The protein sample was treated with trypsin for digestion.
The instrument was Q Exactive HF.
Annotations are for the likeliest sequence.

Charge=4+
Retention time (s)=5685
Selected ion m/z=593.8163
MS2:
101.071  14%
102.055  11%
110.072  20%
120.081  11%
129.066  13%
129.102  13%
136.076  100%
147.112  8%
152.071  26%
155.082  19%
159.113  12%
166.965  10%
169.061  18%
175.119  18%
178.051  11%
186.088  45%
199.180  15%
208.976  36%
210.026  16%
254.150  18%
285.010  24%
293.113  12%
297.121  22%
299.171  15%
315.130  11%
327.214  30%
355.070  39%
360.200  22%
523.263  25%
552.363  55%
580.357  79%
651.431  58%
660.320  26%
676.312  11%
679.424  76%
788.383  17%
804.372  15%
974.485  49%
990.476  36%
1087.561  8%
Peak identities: none
Leading candidate: no reliable match